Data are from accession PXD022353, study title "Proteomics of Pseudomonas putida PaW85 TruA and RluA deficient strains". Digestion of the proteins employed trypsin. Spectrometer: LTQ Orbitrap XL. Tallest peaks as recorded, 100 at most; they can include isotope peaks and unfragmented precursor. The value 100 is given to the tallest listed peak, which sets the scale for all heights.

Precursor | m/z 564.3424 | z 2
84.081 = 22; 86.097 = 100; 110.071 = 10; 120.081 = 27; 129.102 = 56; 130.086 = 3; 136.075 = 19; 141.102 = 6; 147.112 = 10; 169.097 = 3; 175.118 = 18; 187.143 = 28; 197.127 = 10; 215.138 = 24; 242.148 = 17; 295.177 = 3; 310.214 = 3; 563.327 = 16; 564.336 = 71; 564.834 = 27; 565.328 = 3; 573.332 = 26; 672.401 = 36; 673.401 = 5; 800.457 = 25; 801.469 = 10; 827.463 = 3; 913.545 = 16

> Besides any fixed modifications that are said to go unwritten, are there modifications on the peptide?
No, nothing to report.

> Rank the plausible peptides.
LTLQVVEAVR
ID confidence: 99%

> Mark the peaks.
y(1) (175.118); y(5) (573.332); y(6) (672.401); y(7) (800.457); y(8) (913.545); b(2) (215.138); b(2)-H2O (197.127); b(3)-H2O (310.214); a(2) (187.143); precursor++ (564.336); int LQ (242.148); immonium L/I (86.097); precursor++ M+1 (564.834); y(6) M+1 (673.401)

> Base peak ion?
The ion at m/z 86.097 is immonium L/I, corresponding to the immonium ion of leucine or isoleucine.

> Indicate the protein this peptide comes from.
Xenobiotic reductase (PP_1478, Q88MU0), residues 209 to 218.

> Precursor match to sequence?
Referenced to the computed m/z of 564.3428, the error is -0.7 ppm.

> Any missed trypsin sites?
No.